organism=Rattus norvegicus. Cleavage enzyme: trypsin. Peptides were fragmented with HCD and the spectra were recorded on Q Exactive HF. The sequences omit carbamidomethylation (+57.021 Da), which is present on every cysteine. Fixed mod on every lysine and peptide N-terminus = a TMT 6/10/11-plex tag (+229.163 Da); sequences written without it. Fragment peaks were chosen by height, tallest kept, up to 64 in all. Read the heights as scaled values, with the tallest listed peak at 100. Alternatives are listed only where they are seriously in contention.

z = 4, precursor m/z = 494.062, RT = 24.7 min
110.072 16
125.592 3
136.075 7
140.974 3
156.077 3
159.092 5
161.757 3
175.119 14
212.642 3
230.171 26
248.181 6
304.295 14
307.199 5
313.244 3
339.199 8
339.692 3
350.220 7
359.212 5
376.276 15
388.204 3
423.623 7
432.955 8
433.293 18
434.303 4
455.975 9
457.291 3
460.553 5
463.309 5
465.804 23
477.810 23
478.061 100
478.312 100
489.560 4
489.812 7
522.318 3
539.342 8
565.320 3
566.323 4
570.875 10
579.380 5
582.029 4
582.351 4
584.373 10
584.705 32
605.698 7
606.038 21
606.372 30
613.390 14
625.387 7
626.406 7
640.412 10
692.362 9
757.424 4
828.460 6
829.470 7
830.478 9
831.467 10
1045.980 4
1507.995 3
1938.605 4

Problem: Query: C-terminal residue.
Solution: Lysine, symbol K.

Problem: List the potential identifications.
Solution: EITKPLRPM(ox)GK (99%)

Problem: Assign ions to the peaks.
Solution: [(478.061, "parent-CH4SO(4+)"), (478.312, "parent-CH4SO(4+) isotope"), (230.171, "whole tag"), (465.804, "b(4)(2+)"), (433.293, "y(2)"), (376.276, "y(1)"), (613.390, "y(4)-CH4SO"), (570.875, "b(6)(2+)"), (640.412, "b(7)-NH3(2+)"), (339.199, "y(4)(2+)"), (432.955, "b(7)(3+)"), (489.812, "parent-NH3(4+)"), (307.199, "y(4)-CH4SO(2+)"), (359.212, "b(1)"), (489.560, "parent-H2O(4+)"), (522.318, "y(7)(2+)"), (457.291, "b(4)-NH3(2+)")]

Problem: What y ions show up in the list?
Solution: y1, y2, y4 and y7.

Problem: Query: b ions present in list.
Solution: b1, b4, b6 and b7.

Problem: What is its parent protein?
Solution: Eukaryotic translation initiation factor 4 gamma 1 (Eif4g1, D3ZU13), residues 1360 to 1370 (not unique: other genes encoding it, 2).